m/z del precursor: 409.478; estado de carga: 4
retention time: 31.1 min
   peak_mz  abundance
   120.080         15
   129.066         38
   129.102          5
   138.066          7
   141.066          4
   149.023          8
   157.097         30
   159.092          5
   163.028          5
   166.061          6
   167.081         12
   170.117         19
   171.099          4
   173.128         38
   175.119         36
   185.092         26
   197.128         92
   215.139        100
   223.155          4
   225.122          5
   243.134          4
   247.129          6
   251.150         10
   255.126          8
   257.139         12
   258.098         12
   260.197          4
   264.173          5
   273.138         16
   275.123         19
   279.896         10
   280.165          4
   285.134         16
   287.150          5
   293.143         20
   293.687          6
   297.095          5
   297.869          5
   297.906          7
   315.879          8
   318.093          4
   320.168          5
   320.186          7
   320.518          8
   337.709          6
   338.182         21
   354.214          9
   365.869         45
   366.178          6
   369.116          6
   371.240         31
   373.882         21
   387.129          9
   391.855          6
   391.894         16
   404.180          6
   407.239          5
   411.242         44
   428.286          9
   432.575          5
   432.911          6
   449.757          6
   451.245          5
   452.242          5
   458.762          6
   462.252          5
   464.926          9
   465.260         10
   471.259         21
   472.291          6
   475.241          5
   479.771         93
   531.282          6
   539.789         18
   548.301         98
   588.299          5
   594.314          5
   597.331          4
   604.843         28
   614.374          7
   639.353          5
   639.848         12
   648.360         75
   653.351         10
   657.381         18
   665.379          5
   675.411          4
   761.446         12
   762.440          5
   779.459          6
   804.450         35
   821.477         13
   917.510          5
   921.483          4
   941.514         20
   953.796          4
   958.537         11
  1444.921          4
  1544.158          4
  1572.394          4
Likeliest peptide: EIPSIHHFFRPVR
Reliability: near certain, 99%
Mods: none; Bonds covered: 10 of 12; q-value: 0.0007; Neutral mass: 1633.883 Da; Order not fixed by the main ion series: E1-I2, P11-V12
Ions assigned:
ion	m/z
y1+	175.119
y3+	371.240
y4++	264.173
y5++	337.709
y6+	821.477
y6++	411.242
y7+	958.537
y7++	479.771
y7+++	320.186
y8++	548.301
y8+++	365.869
y9++	604.843
y10++	648.360
y10+++	432.575
y11+++	464.926
b2+	243.134
y3-NH3+	354.214
y5-NH3+	657.381
y6-NH3+	804.450
y7-NH3+	941.514
y7-NH3++	471.259
y8-NH3++	539.789
y10-H2O++	639.353
y10-NH3++	639.848
b2-H2O+	225.122
a2+	215.139
int PS-CO	157.097
int PS-H2O	167.081
int PS	185.092
int PV	197.128
int IH-CO	223.155
int HH-CO	247.129
int IH	251.150
int HF-CO	257.139
int HH	275.123
int HF	285.134
int SIH	338.182
int FFR	451.245
int SIHH	475.241
Imm-F	120.080
y7+++ 13C	320.518
y10+++ 13C	432.911
y11+++ 13C	465.260

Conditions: enzyme=trypsin. MS used: Orbitrap Fusion.